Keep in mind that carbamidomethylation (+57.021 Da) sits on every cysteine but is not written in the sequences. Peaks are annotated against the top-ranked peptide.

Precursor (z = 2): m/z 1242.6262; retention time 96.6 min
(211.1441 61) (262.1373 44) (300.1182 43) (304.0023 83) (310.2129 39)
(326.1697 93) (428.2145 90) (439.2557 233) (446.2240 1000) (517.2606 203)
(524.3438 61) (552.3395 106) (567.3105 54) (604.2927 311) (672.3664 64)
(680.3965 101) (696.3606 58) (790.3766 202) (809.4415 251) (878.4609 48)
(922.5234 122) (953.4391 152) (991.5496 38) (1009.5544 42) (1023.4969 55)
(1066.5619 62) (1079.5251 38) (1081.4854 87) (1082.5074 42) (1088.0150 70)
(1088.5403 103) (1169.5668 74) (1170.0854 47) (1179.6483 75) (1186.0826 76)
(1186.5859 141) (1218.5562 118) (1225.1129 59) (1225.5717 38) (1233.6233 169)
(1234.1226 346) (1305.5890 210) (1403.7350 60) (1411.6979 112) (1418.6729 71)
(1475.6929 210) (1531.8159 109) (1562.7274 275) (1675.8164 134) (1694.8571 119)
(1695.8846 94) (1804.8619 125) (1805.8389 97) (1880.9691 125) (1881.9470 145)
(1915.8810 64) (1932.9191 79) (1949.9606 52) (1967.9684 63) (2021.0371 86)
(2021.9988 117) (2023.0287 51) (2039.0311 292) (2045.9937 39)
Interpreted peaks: y4 = 446.2240, prec-NH3^2 = 1234.1226, y6 = 604.2927, b18 = 2039.0311, y14 = 1562.7274, b7 = 809.4415, b4 = 439.2557, y11 = 1305.5890, y13 = 1475.6929, y5 = 517.2606, y7 = 790.3766, prec-H2O^2 = 1233.6233, y8 = 953.4391, y21^2 13C = 1186.5859, y15 = 1675.8164, b16 = 1880.9691, y16 = 1804.8619, b8 = 922.5234, b15 = 1694.8571, y10 = 1218.5562, b18-NH3 = 2021.9988, b14 = 1531.8159, b5 = 552.3395, b6 = 680.3965, internal PVE = 326.1697, y4-H2O = 428.2145, y9 = 1081.4854, b18-H2O = 2021.0371, y17 = 1932.9191, y21^2 = 1186.0826, b11 = 1179.6483, b21^2 = 1169.5668, y12 = 1418.6729, y19^2 = 1088.0150, y17-NH3 = 1915.8810, b17 = 1967.9684, b10 = 1066.5619, a5 = 524.3438, b2 = 211.1441, b13 = 1403.7350, internal PVELQE = 696.3606, y18^2 = 1023.4969, internal PVELQ = 567.3105, b17-H2O = 1949.9606, y2 = 262.1373, internal PSD = 300.1182, b9 = 1009.5544, b3 = 310.2129, y18 = 2045.9937, b9-H2O = 991.5496, y19-NH3^2 = 1079.5251
Top hit: LPVELQELSGLSHQYWSAPSDK (prob. 0.99)
PTMs: none | Chemical formula: C112H170N28O36 | Calculated mass: 2483.2333 Da | Error: +1.8 ppm | Matched intensity: 87% | Protein: DNA repair nuclease/redox regulator APEX1 (APEX1, P23196) | Residues: 104-125 | Precursor neutral mass: 2483.238 Da | Order not fixed by the main ion series: P19-S20

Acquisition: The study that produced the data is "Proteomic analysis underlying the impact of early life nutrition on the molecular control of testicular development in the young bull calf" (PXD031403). Material from Bos taurus was analysed. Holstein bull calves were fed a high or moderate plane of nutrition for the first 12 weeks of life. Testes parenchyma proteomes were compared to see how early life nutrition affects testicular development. Recorded for this sample: material: testes parenchyma. The enzyme used for digestion was trypsin. Recorded with HCD fragmentation (instrument: Q Exactive).